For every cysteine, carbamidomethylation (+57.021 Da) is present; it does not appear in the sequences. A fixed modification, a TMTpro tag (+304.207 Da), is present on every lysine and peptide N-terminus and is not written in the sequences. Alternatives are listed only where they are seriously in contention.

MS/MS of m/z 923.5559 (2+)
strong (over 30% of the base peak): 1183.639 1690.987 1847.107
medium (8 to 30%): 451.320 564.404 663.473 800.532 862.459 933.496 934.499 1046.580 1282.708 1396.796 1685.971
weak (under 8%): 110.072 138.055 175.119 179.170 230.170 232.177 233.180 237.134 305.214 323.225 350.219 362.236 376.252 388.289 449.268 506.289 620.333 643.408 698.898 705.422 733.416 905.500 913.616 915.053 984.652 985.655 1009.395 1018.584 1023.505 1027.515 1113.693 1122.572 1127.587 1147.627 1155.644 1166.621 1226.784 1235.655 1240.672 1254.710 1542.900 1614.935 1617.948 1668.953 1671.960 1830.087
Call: GSGNLEAIHVIK
Estimated probability: 99%
Alternatives: none close
Mass error: +0.2 ppm
Bonds covered: 11 of 11
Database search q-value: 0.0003
Order not shown by the fragments: none
Peaks accounted for: 110.072 H immonium; 237.134 int HV; 305.214 whole tag; 350.219 int IHV; 362.236 b1; 449.268 b2; 451.320 y1; 506.289 b3; 564.404 y2; 620.333 b4; 663.473 y3; 705.422 a5; 733.416 b5; 800.532 y4; 862.459 b6; 905.500 a7; 913.616 y5; 933.496 b7; 984.652 y6; 1018.584 a8; 1046.580 b8; 1113.693 y7; 1155.644 a9; 1166.621 b9-NH3; 1183.639 b9; 1226.784 y8; 1254.710 a10; 1282.708 b10

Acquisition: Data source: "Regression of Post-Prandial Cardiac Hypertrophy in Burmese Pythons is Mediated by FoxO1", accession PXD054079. The sample was prepared from Python bivittatus. Sample conditions: material: heart ventricle tissue; mixed: pooled feeding timepoints (TMT multiplex). Digestion enzyme: trypsin. Instrument: Q Exactive HF-X. Processing: isotope clusters collapsed and converted to charge 1; other peaks left as measured.